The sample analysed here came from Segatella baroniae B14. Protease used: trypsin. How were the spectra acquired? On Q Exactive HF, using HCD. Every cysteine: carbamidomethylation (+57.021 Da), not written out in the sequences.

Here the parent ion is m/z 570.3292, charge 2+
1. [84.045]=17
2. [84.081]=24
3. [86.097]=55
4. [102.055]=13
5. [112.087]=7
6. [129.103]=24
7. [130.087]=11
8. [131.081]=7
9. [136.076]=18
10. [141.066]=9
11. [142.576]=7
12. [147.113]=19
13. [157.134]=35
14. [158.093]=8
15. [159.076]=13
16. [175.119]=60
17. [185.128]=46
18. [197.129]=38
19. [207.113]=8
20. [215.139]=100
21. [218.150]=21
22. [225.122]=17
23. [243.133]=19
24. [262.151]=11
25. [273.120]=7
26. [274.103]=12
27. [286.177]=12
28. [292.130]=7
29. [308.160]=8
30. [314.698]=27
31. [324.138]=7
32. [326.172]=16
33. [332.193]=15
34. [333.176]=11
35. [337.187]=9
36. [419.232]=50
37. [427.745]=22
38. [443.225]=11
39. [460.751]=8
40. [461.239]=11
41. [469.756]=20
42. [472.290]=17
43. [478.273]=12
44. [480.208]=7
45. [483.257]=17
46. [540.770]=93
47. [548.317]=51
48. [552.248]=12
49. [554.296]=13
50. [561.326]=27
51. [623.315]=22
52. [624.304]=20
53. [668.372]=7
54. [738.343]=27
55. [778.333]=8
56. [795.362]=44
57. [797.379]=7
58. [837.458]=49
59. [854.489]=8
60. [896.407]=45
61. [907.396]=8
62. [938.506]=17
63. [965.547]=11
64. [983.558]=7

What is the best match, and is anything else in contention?
ALTPERPVTR
Confidence in the match: 0.98

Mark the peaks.
y1 175.12, y4 472.29, y5++ 314.70, y7 854.49, y7++ 427.75, y8++ 478.27, b2 185.13, b3 286.18, b6 668.37, b9 965.55, y1-NH3 158.09, y7-NH3 837.46, y7-NH3++ 419.23, y8-NH3 938.51, y8-NH3++ 469.76, b6-NH3++ 326.17, a2 157.13, parent-H2O++ 561.33, imm E-H2O 84.05, imm L/I 86.10, imm E 102.06, imm R-NH3 112.09

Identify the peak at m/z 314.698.
The signal at m/z 314.698 corresponds to y5++, namely the last 5 residues (RPVTR), charge 2+.

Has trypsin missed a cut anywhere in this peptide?
Zero.

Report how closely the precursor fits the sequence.
Calculation gives m/z 570.3302, hence an error of -1.8 ppm.

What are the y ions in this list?
y1, y4, y5, y7 and y8.